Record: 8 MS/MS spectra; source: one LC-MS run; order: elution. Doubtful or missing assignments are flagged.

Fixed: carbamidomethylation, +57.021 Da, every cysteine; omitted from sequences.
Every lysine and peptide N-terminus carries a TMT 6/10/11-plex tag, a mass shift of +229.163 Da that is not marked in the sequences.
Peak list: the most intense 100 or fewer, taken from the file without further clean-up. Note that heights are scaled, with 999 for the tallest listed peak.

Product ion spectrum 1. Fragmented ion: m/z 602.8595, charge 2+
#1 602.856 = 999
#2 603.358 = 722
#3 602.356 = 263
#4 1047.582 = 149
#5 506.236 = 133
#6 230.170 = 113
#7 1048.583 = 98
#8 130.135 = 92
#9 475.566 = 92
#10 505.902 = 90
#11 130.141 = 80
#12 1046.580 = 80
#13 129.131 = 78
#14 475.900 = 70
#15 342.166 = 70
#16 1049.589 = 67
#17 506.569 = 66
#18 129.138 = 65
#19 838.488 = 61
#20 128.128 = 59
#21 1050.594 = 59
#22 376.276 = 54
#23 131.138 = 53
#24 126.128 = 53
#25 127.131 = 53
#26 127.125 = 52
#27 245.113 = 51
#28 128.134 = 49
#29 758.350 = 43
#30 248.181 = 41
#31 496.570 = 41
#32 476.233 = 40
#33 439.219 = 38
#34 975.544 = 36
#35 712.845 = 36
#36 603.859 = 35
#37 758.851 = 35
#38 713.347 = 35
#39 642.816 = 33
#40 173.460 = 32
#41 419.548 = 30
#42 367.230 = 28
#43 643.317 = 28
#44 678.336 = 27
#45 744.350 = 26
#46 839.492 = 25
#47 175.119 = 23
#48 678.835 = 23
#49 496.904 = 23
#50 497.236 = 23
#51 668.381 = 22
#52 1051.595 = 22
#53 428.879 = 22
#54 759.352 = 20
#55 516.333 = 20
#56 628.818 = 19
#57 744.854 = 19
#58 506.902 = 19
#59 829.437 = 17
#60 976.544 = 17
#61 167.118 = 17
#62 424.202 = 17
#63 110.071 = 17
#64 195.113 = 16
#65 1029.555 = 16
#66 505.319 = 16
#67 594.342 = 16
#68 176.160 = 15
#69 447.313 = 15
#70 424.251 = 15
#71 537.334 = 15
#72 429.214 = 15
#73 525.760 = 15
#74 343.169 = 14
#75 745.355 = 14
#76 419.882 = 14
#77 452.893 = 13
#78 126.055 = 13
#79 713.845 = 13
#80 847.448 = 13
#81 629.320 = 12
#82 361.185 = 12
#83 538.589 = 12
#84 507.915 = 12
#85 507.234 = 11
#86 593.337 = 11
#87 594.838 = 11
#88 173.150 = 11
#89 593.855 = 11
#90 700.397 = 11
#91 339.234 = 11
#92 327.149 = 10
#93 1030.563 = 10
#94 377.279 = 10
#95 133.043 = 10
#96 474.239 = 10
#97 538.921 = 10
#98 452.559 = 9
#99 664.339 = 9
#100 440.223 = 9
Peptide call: unknown

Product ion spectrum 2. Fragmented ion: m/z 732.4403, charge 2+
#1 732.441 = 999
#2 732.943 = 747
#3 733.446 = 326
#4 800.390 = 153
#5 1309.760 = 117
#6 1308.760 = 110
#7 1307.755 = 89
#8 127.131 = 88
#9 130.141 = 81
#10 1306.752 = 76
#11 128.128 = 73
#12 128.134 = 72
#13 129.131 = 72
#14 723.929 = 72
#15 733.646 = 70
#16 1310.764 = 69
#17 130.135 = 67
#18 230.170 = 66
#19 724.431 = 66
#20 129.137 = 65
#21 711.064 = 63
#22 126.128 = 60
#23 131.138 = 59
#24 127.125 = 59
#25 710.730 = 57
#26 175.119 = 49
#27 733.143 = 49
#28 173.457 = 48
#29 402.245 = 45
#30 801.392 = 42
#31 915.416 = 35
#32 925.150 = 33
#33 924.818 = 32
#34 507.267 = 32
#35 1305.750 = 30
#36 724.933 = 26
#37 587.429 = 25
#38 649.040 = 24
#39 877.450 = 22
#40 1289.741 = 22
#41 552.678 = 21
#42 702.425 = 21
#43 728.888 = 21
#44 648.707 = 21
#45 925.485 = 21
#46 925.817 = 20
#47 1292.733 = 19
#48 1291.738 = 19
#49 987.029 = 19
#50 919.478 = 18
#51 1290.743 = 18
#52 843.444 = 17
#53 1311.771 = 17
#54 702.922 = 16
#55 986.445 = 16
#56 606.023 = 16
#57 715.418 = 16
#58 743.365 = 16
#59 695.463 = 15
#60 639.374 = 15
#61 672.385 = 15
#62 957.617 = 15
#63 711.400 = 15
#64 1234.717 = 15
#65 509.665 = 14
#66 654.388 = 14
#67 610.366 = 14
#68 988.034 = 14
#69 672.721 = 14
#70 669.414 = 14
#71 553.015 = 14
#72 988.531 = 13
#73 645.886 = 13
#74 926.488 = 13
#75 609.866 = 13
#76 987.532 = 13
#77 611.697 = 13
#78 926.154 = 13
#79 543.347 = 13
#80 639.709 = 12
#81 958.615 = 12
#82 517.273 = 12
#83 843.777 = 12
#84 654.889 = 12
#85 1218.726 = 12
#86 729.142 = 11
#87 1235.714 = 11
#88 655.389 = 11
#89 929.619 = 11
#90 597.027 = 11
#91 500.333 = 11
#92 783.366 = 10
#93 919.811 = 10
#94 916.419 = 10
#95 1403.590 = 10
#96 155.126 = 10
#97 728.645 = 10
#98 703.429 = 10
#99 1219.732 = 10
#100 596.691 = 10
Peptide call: KLQEFNAR
How sure: 90%
Annotated peaks: 175.12 -> y1 +R, 507.27 -> y4 +FNA, 877.45 -> y7 +LQE, 587.43 -> b1 +K, 957.62 -> b4 +LQE, 1218.73 -> b6 +FN, 609.87 -> b6 2+, 929.62 -> a4, 723.93 -> precursor-NH3 2+, 732.44 -> precursor 2+, 230.17 -> whole tag, 126.13 -> reporter, 127.13 -> reporter, 127.13 -> reporter, 128.13 -> reporter, 128.13 -> reporter, 129.13 -> reporter, 129.14 -> reporter, 130.14 -> reporter, 130.14 -> reporter, 131.14 -> reporter, 610.37 -> b6 2+ M+1, 724.43 -> precursor-NH3 2+ M+1, 724.93 -> precursor-NH3 2+ M+2, 732.94 -> precursor 2+ M+1, 733.45 -> precursor 2+ M+2, 958.62 -> b4 M+1, 1219.73 -> b6 M+1

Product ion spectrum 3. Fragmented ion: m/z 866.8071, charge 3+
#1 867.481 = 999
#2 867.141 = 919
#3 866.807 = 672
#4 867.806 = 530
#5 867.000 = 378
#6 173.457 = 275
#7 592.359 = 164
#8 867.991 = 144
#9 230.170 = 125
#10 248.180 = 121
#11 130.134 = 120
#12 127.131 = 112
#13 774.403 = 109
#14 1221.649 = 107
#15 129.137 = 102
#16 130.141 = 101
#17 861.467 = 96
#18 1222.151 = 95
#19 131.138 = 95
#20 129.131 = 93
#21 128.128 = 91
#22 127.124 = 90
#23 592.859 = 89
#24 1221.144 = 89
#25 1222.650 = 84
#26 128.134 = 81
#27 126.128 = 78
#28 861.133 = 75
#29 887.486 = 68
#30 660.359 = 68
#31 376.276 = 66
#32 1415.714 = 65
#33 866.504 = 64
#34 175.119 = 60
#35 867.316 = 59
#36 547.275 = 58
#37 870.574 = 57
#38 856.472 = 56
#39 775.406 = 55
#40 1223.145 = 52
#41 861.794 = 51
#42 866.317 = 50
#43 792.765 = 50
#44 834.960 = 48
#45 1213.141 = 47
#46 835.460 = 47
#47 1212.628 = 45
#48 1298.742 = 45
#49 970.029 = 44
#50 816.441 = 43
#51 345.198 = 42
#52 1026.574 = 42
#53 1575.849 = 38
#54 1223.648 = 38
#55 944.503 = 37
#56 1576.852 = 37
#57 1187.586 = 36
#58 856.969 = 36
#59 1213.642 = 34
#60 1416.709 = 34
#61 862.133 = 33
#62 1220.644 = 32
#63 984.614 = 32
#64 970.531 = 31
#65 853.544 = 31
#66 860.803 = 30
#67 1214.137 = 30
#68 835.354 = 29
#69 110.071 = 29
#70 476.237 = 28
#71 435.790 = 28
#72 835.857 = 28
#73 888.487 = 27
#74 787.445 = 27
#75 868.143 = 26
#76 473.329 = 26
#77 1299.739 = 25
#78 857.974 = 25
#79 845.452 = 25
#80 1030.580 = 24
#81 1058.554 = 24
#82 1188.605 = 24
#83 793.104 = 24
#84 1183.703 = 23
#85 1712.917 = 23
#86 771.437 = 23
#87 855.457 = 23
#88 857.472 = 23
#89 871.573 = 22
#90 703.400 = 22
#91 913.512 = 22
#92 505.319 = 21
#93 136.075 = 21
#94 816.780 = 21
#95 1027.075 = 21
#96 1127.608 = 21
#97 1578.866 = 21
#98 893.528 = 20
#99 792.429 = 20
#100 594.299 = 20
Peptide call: DMALNIGNEIDAQNPQIKR
How sure: 99%
Annotated peaks: 175.12 -> y1 +R, 870.57 -> y5, 435.79 -> y5 2+, 984.61 -> y6 +N, 1183.70 -> y8 +AQ, 592.36 -> y8 2+, 1298.74 -> y9 +D, 856.47 -> y13 2+, 970.03 -> y15 2+ +NI, 1026.57 -> y16 2+ +L, 1127.61 -> y18 2+ +MA, 345.20 -> b1 +D, 476.24 -> b2 +M, 547.28 -> b3 +A, 660.36 -> b4 +L, 774.40 -> b5 +N, 887.49 -> b6 +I, 944.50 -> b7 +G, 1058.55 -> b8 +N, 1187.59 -> b9 +E, 1415.71 -> b11 +ID, 1212.63 -> b18 2+, 853.54 -> y5-NH3, 860.80 -> precursor-H2O 3+, 861.13 -> precursor-NH3 3+, 866.81 -> precursor 3+, 230.17 -> whole tag, 126.13 -> reporter, 127.12 -> reporter, 127.13 -> reporter, 128.13 -> reporter, 128.13 -> reporter, 129.13 -> reporter, 129.14 -> reporter, 130.13 -> reporter, 130.14 -> reporter, 131.14 -> reporter, 592.86 -> y8 2+ M+1, 775.41 -> b5 M+1, 856.97 -> y13 2+ M+1, 857.47 -> y13 2+ M+2, 857.97 -> y13 2+ M+3, 861.47 -> precursor-NH3 3+ M+1, 861.79 -> precursor-NH3 3+ M+2, 862.13 -> precursor-NH3 3+ M+3, 867.14 -> precursor 3+ M+1, 867.48 -> precursor 3+ M+2, 871.57 -> y5 M+1, 888.49 -> b6 M+1, 970.53 -> y15 2+ M+1, 1027.08 -> y16 2+ M+1, 1299.74 -> y9 M+1, 1416.71 -> b11 M+1

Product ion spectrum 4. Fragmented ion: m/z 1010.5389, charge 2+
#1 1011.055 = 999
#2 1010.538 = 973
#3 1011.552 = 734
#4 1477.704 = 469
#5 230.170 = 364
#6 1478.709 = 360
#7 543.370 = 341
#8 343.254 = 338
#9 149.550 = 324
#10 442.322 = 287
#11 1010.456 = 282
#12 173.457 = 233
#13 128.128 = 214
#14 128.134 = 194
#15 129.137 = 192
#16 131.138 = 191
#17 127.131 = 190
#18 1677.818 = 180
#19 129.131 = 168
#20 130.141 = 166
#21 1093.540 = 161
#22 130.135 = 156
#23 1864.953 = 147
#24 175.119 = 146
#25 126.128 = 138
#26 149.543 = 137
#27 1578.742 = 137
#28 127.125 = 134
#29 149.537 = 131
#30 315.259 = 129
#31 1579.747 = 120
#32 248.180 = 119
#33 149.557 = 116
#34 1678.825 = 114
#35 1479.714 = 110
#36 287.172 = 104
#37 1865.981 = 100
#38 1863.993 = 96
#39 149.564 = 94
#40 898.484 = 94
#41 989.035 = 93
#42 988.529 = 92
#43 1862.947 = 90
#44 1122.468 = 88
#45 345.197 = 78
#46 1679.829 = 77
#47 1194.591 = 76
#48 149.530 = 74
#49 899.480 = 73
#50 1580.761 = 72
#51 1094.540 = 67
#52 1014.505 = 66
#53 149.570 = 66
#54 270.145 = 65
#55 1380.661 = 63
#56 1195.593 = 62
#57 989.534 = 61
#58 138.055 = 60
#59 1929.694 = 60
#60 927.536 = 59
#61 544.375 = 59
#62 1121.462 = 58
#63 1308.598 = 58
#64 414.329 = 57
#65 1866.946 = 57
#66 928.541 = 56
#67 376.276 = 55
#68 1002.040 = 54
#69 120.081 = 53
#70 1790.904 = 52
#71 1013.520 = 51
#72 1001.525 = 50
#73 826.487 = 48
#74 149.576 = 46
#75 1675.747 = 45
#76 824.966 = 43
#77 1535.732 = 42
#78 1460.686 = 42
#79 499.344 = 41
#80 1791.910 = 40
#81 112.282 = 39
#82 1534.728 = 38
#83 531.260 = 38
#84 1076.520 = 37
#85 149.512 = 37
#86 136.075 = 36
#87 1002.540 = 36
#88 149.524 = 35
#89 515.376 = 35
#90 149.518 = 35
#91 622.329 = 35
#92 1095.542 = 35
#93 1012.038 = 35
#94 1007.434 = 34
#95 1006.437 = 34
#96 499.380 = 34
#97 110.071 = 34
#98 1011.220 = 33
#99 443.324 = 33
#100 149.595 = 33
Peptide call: LVTPGETPSWTGSGFVR
How sure: 99%
Annotated peaks: 175.12 -> y1 +R, 622.33 -> y6, 1093.54 -> y10, 1194.59 -> y11 +T, 1380.66 -> y13 +GE, 1477.70 -> y14 +P, 1578.74 -> y15 +T, 1677.82 -> y16 +V, 343.25 -> b1 +L, 442.32 -> b2 +V, 543.37 -> b3 +T, 826.49 -> b6 +PGE, 927.54 -> b7 +T, 1076.52 -> y10-NH3, 1460.69 -> y14-NH3, 315.26 -> a1, 414.33 -> a2, 515.38 -> a3, 1001.53 -> precursor-H2O 2+, 1010.54 -> precursor 2+, 120.08 -> immonium F, 230.17 -> whole tag, 126.13 -> reporter, 127.13 -> reporter, 127.13 -> reporter, 128.13 -> reporter, 128.13 -> reporter, 129.13 -> reporter, 129.14 -> reporter, 130.14 -> reporter, 130.14 -> reporter, 131.14 -> reporter, 443.32 -> b2 M+1, 544.38 -> b3 M+1, 928.54 -> b7 M+1, 1094.54 -> y10 M+1, 1095.54 -> y10 M+2, 1195.59 -> y11 M+1, 1478.71 -> y14 M+1, 1479.71 -> y14 M+2, 1579.75 -> y15 M+1, 1580.76 -> y15 M+2, 1678.83 -> y16 M+1, 1679.83 -> y16 M+2

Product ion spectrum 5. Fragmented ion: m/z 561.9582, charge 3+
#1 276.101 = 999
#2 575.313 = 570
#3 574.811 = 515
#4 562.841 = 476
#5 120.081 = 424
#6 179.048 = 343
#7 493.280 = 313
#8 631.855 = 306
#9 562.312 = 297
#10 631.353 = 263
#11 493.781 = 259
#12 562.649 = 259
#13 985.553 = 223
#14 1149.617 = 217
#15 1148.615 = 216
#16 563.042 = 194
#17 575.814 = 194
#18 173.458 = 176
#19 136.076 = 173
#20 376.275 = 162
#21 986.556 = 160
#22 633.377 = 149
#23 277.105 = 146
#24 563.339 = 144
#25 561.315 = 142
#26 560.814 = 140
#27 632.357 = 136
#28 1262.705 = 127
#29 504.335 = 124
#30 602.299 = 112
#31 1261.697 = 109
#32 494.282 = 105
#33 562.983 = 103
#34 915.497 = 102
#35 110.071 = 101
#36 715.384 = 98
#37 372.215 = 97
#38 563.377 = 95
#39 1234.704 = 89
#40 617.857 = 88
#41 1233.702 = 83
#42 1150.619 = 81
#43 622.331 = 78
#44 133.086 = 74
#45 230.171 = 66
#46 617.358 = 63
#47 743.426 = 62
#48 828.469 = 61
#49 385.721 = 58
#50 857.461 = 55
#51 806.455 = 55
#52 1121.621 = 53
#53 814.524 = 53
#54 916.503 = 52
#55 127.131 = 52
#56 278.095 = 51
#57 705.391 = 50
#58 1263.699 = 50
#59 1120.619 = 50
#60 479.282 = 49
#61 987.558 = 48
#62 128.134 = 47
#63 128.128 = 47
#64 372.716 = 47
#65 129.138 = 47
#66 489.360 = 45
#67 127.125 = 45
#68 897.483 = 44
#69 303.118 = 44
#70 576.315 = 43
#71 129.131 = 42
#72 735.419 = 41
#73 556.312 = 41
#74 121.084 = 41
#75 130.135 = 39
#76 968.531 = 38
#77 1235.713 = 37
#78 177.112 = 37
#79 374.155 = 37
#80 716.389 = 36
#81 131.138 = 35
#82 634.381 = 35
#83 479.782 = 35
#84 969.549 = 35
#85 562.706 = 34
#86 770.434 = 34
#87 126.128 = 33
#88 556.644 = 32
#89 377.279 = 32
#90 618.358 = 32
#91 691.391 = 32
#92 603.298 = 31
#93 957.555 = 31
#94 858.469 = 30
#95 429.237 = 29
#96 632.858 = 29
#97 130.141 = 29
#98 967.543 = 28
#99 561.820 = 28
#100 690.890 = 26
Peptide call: RLEDLEYLFPC
How sure: 99%
Annotated peaks: 179.05 -> y1 +C, 276.10 -> y2 +P, 743.43 -> b4, 372.22 -> b4 2+, 985.55 -> b6 +LE, 493.28 -> b6 2+, 1148.62 -> b7 +Y, 574.81 -> b7 2+, 1261.70 -> b8 +L, 631.35 -> b8 2+, 967.54 -> b6-H2O, 968.53 -> b6-NH3, 957.56 -> a6, 1120.62 -> a7, 1233.70 -> a8, 120.08 -> immonium F, 136.08 -> immonium Y, 230.17 -> whole tag, 126.13 -> reporter, 127.13 -> reporter, 127.13 -> reporter, 128.13 -> reporter, 128.13 -> reporter, 129.13 -> reporter, 129.14 -> reporter, 130.14 -> reporter, 130.14 -> reporter, 131.14 -> reporter, 121.08 -> immonium F M+1, 277.11 -> y2 M+1, 372.72 -> b4 2+ M+1, 493.78 -> b6 2+ M+1, 494.28 -> b6 2+ M+2, 575.31 -> b7 2+ M+1, 575.81 -> b7 2+ M+2, 576.32 -> b7 2+ M+3, 631.86 -> b8 2+ M+1, 632.36 -> b8 2+ M+2, 632.86 -> b8 2+ M+3, 986.56 -> b6 M+1, 987.56 -> b6 M+2, 1121.62 -> a7 M+1, 1149.62 -> b7 M+1, 1150.62 -> b7 M+2, 1234.70 -> a8 M+1, 1235.71 -> a8 M+2, 1262.71 -> b8 M+1, 1263.70 -> b8 M+2

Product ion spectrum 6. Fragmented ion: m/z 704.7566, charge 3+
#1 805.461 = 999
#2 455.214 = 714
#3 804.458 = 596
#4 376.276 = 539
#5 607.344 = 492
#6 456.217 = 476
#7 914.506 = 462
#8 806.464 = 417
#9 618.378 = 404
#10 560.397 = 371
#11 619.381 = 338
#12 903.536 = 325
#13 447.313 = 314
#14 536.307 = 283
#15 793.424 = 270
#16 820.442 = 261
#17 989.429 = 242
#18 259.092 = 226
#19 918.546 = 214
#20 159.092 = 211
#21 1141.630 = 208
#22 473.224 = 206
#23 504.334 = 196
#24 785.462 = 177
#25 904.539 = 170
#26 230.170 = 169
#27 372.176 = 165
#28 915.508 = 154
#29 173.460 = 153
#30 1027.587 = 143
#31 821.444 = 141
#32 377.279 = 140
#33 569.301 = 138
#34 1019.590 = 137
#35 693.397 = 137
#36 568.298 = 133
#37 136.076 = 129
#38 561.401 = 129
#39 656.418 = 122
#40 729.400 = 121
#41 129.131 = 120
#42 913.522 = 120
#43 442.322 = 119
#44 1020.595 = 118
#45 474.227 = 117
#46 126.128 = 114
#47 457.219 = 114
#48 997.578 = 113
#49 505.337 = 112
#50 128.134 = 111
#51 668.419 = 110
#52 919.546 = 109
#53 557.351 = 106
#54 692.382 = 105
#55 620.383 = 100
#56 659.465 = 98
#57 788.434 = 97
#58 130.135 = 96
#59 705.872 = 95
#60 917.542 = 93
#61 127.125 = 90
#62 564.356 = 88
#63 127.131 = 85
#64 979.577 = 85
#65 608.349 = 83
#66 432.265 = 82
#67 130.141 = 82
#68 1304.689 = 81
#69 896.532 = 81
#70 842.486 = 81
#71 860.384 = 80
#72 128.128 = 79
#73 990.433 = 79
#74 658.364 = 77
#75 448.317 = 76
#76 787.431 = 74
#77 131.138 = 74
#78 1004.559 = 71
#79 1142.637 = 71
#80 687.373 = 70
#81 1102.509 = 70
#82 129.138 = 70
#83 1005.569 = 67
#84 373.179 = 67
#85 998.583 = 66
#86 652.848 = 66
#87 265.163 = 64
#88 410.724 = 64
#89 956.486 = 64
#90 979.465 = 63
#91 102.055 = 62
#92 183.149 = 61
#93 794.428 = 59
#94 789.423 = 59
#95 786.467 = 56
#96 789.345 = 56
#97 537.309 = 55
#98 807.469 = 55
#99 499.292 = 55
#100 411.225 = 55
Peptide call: LVPELDTIVPLESTK
How sure: 90%
Annotated peaks: 376.28 -> y1 +K, 564.36 -> y3 +ST, 693.40 -> y4 +E, 903.54 -> y6 +PL, 442.32 -> b2 +LV, 668.42 -> b4 +PE, 896.53 -> b6 +LD, 997.58 -> b7 +T, 979.58 -> b7-H2O, 102.06 -> immonium E, 230.17 -> whole tag, 126.13 -> reporter, 127.13 -> reporter, 127.13 -> reporter, 128.13 -> reporter, 128.13 -> reporter, 129.13 -> reporter, 129.14 -> reporter, 130.14 -> reporter, 130.14 -> reporter, 131.14 -> reporter, 377.28 -> y1 M+1, 904.54 -> y6 M+1, 998.58 -> b7 M+1

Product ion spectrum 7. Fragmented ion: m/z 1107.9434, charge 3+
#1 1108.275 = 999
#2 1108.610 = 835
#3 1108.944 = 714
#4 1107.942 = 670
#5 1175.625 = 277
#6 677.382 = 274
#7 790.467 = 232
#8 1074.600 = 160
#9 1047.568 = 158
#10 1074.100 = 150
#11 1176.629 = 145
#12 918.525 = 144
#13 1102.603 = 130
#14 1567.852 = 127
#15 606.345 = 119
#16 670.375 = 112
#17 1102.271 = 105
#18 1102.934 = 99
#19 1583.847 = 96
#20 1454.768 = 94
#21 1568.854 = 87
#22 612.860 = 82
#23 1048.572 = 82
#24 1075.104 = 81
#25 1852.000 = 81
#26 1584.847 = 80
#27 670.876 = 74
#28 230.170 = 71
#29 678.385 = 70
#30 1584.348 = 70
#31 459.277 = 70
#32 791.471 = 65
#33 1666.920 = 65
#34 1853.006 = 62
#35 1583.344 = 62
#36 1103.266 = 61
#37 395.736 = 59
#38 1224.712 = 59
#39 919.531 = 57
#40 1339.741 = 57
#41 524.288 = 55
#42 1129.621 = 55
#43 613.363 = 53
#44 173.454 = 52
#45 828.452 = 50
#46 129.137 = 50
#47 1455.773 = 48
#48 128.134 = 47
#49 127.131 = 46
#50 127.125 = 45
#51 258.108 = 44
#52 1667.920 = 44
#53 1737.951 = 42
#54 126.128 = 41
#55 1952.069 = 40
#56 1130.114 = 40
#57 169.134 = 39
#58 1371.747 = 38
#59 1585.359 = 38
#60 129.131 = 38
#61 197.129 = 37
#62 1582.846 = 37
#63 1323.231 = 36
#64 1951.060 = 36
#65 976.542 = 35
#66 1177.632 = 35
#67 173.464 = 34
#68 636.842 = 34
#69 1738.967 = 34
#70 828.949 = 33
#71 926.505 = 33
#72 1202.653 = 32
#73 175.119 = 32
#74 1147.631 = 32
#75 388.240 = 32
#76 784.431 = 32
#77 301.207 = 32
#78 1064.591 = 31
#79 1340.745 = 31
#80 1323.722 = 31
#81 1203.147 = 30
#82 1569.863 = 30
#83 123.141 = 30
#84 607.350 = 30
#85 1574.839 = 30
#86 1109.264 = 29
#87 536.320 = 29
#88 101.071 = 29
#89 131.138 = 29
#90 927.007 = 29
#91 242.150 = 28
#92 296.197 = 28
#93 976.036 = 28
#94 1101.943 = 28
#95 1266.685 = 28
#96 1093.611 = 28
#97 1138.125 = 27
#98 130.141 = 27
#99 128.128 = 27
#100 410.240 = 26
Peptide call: ASAFALQEQPVVNAVIDDTTKEVVYR
How sure: 99%
Annotated peaks: 175.12 -> y1 +R, 536.32 -> y4 +VVY, 1224.71 -> y8, 612.86 -> y8 2+, 1339.74 -> y9 +D, 670.38 -> y9 2+, 1454.77 -> y10 +D, 1567.85 -> y11 +I, 784.43 -> y11 2+, 1666.92 -> y12 +V, 1737.95 -> y13 +A, 1852.00 -> y14 +N, 926.51 -> y14 2+, 1951.06 -> y15 +V, 976.04 -> y15 2+, 1074.10 -> y17 2+ +PV, 1138.13 -> y18 2+ +Q, 1202.65 -> y19 2+ +E, 1266.69 -> y20 2+ +Q, 1323.23 -> y21 2+ +L, 301.21 -> b1 +A, 388.24 -> b2 +S, 459.28 -> b3 +A, 606.35 -> b4 +F, 677.38 -> b5 +A, 790.47 -> b6 +L, 918.53 -> b7 +Q, 1047.57 -> b8 +E, 1175.63 -> b9 +Q, 1371.75 -> b11 +PV, 1129.62 -> y18-NH3 2+, 1147.63 -> a9, 1101.94 -> precursor-H2O 3+, 1102.27 -> precursor-NH3 3+, 1107.94 -> precursor 3+, 169.13 -> internal-PV-CO, 197.13 -> internal-PV, 242.15 -> internal-LQ, 258.11 -> internal-QE, 296.20 -> internal-PVV, 410.24 -> internal-PVVN, 101.07 -> immonium Q, 230.17 -> whole tag, 126.13 -> reporter, 127.13 -> reporter, 127.13 -> reporter, 128.13 -> reporter, 128.13 -> reporter, 129.13 -> reporter, 129.14 -> reporter, 130.14 -> reporter, 131.14 -> reporter, 607.35 -> b4 M+1, 613.36 -> y8 2+ M+1, 670.88 -> y9 2+ M+1, 678.39 -> b5 M+1, 791.47 -> b6 M+1, 919.53 -> b7 M+1, 927.01 -> y14 2+ M+1, 976.54 -> y15 2+ M+1, 1048.57 -> b8 M+1, 1074.60 -> y17 2+ M+1, 1075.10 -> y17 2+ M+2, 1102.60 -> precursor-NH3 3+ M+1, 1102.93 -> precursor-NH3 3+ M+2, 1103.27 -> precursor-NH3 3+ M+3, 1108.28 -> precursor 3+ M+1, 1108.61 -> precursor 3+ M+2, 1108.94 -> precursor 3+ M+3, 1130.11 -> y18-NH3 2+ M+1, 1176.63 -> b9 M+1, 1177.63 -> b9 M+2, 1203.15 -> y19 2+ M+1, 1323.72 -> y21 2+ M+1, 1340.75 -> y9 M+1, 1455.77 -> y10 M+1, 1568.85 -> y11 M+1, 1569.86 -> y11 M+2, 1667.92 -> y12 M+1, 1738.97 -> y13 M+1, 1853.01 -> y14 M+1, 1952.07 -> y15 M+1

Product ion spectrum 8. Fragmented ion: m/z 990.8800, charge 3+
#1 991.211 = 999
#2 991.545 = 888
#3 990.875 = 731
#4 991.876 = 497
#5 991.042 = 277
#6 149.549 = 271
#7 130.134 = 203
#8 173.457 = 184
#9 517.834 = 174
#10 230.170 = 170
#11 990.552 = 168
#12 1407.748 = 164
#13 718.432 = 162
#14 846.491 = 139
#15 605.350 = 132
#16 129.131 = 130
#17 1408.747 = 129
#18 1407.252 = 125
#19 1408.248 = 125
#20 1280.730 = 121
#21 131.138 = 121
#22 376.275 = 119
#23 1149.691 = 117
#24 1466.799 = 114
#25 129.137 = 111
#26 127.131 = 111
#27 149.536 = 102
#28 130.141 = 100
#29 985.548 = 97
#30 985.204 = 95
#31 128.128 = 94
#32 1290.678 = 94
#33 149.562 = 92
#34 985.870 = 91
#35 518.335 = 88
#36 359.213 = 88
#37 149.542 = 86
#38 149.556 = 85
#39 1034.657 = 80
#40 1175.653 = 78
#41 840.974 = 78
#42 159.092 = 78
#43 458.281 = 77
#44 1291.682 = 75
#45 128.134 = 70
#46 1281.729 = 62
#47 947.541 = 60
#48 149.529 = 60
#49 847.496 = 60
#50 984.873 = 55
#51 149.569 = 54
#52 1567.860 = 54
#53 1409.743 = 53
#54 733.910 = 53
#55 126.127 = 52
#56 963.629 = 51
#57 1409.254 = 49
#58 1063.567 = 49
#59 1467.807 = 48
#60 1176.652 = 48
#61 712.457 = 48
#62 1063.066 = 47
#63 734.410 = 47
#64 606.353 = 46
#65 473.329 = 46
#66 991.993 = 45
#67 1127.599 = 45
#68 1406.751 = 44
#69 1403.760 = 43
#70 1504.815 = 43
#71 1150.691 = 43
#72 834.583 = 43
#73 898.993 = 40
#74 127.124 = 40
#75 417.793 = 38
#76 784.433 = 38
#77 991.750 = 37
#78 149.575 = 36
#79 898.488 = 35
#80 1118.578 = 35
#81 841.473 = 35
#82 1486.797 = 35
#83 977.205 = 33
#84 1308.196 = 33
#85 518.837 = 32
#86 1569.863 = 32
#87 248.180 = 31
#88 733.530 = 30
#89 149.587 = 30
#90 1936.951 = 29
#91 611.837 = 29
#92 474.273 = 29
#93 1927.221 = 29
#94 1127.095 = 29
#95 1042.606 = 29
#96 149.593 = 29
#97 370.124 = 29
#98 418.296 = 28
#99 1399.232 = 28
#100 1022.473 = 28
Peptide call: EVFIQTLDDLTWMDAETKK
How sure: 99%
Annotated peaks: 376.28 -> y1 +K, 733.53 -> y2 +K, 834.58 -> y3 +T, 417.79 -> y3 2+, 963.63 -> y4 +E, 1034.66 -> y5 +A, 517.83 -> y5 2+, 1149.69 -> y6 +D, 1280.73 -> y7 +M, 1466.80 -> y8 +W, 733.91 -> y8 2+, 1567.86 -> y9 +T, 784.43 -> y9 2+, 840.97 -> y10 2+ +L, 898.49 -> y11 2+ +D, 1063.07 -> y14 2+ +TLD, 1127.10 -> y15 2+ +Q, 359.21 -> b1 +E, 458.28 -> b2 +V, 605.35 -> b3 +F, 718.43 -> b4 +I, 846.49 -> b5 +Q, 947.54 -> b6 +T, 1175.65 -> b8 +LD, 1290.68 -> b9 +D, 1403.76 -> b10 +L, 1504.82 -> b11 +T, 1936.95 -> b14 +WMD, 1118.58 -> y15-NH3 2+, 1486.80 -> b11-H2O, 984.87 -> precursor-H2O 3+, 990.88 -> precursor 3+, 159.09 -> immonium W, 230.17 -> whole tag, 126.13 -> reporter, 127.12 -> reporter, 127.13 -> reporter, 128.13 -> reporter, 128.13 -> reporter, 129.13 -> reporter, 129.14 -> reporter, 130.13 -> reporter, 130.14 -> reporter, 131.14 -> reporter, 418.30 -> y3 2+ M+1, 518.34 -> y5 2+ M+1, 518.84 -> y5 2+ M+2, 606.35 -> b3 M+1, 734.41 -> y8 2+ M+1, 841.47 -> y10 2+ M+1, 847.50 -> b5 M+1, 898.99 -> y11 2+ M+1, 985.20 -> precursor-H2O 3+ M+1, 991.21 -> precursor 3+ M+1, 991.55 -> precursor 3+ M+2, 991.88 -> precursor 3+ M+3, 1063.57 -> y14 2+ M+1, 1127.60 -> y15 2+ M+1, 1150.69 -> y6 M+1, 1176.65 -> b8 M+1, 1281.73 -> y7 M+1, 1291.68 -> b9 M+1, 1467.81 -> y8 M+1

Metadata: Species sampled: Homo sapiens. Sample conditions: material: sperm from semen; clinical group: normal. Peptides were produced with trypsin as the protease. Fragment spectra were generated by HCD and measured on Orbitrap Fusion.